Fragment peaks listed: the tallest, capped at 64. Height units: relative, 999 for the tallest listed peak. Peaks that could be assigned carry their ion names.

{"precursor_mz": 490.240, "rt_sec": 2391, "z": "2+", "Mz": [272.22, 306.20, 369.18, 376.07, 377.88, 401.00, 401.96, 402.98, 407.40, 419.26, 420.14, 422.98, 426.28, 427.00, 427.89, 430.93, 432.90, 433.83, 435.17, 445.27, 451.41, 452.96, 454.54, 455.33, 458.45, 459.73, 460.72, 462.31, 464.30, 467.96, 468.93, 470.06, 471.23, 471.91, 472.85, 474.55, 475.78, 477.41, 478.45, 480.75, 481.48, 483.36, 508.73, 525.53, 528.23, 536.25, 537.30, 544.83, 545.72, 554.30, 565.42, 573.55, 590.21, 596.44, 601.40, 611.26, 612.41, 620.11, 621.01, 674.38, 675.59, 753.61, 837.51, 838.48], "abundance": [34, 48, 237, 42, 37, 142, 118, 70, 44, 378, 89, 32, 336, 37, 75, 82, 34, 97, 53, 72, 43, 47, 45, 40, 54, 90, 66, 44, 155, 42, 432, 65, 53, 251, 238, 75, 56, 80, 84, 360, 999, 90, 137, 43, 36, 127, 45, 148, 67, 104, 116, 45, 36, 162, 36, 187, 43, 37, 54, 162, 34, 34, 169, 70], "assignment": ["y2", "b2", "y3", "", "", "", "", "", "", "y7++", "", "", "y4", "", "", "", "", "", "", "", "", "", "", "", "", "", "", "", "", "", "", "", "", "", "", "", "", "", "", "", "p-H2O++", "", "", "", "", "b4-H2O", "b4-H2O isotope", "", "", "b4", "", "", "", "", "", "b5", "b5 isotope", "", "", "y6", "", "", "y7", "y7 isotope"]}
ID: (+43.01)-VYTM(+15.99)GPPR (0.90)
Molecular formula: C42H66N12O13S; Matched intensity: 40%; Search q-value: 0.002; Measured neutral mass: 978.465 Da; Order taken from the database: T3-M4, P7-R8

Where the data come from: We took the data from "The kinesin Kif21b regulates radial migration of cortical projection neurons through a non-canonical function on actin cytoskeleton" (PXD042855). The sample was taken from Mus musculus. The peptides come from proteins digested with trypsin. Instrument: Orbitrap Exploris 480 (fragmentation by CID). Expect fragment mass errors of up to 0.5 m/z.